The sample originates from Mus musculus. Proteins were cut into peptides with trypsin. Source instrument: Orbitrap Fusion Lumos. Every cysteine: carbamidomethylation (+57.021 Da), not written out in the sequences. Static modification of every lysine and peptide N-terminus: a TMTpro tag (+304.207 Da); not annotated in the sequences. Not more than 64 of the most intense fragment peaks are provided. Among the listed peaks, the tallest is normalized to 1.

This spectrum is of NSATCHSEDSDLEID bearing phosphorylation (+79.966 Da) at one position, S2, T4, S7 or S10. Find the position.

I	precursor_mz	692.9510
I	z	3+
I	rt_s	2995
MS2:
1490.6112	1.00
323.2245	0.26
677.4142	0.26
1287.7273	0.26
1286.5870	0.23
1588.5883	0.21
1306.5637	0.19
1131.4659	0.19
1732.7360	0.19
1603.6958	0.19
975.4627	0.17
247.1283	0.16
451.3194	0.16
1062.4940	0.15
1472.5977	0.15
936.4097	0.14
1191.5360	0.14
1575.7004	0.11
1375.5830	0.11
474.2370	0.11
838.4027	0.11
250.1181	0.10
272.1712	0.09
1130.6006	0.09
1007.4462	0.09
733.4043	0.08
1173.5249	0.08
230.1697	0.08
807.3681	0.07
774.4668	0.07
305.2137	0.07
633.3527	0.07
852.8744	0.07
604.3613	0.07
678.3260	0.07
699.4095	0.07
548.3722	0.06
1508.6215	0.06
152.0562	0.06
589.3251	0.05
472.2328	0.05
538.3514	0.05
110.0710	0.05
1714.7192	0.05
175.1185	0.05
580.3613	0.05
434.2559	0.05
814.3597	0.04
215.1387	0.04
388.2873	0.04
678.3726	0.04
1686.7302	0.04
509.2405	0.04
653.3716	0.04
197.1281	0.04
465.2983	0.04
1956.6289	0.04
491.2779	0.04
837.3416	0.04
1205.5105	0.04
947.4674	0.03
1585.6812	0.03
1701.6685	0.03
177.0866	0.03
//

The modification is assigned to S10: NSATCHSEDS(+79.97)DLEID. Supporting ion data: b7 at 1062.4940, b8 at 1191.5360 and b9 at 1306.5637. Fit: S10, not S7. Putting the modification on S10 matches b6 at 975.4627, b7 at 1062.4940 and b9 at 1306.5637; putting it on T4 does not. S10, not S2, is consistent with b6 at 975.4627, b7 at 1062.4940 and b9 at 1306.5637.

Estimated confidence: 98%
Fragment annotation: 110.0710: imm H; 247.1283: y2; 305.2137: tag ion; 678.3726: b4; 838.4027: b5; 947.4674: a6; 975.4627: b6; 1062.4940: b7; 1173.5249: b8-H2O; 1191.5360: b8; 1306.5637: b9; 1375.5830: b10-H3PO4; 1490.6112: b11-H3PO4; 1588.5883: b11; 1603.6958: b12-H3PO4; 1701.6685: b12; 1732.7360: b13-H3PO4